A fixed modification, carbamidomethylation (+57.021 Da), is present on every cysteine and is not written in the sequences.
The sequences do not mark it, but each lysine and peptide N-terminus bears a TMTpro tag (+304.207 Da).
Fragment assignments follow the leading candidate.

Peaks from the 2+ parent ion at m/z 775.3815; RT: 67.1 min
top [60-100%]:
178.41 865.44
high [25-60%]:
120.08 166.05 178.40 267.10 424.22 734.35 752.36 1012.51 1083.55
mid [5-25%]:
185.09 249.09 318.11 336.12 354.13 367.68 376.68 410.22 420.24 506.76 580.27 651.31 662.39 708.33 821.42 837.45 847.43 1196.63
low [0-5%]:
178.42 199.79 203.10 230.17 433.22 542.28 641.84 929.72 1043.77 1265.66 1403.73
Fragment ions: {"166.05": "y1 +M[Oxidation]", "267.10": "y2 +T", "354.13": "y3 +S", "420.24": "b1 +D", "580.27": "b2 +C", "651.31": "b3 +A", "752.36": "b4 +T", "865.44": "b5 +I", "1012.51": "b6 +F", "1083.55": "b7 +A", "1196.63": "b8 +L", "203.10": "y2-CH4SO", "249.09": "y2-H2O", "336.12": "y3-H2O", "734.35": "b4-H2O", "847.43": "b5-H2O", "1265.66": "b9-H2O", "837.45": "a5", "120.08": "imm F"}
Ranking: {"DCATIFALSTM[Oxidation]": "99%"}
Formula: C60[13C]7H109N13[15N]2O22S2
Calculated mass: 1548.7489 Da
Precursor error: -0.3 ppm
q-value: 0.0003
From protein: Atlastin-3 (ATL3, Q6DD88)
Organism: Homo sapiens
Specificity: one end was not made by the enzyme
Order taken from the database: none

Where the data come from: The sample was sourced from Homo sapiens. Conditions of this sample: strain: HCT116; material: cell lysate; extract: soluble fraction after 48-58 °C heat gradient; multiplexed treatments: water control, O-acetyl-ADP-ribose, ADP-ribose, nicotinamide, NAD, AMP (1 mM each). Digestion of the proteins employed trypsin. Instrument = Orbitrap Fusion Lumos; fragmentation = HCD.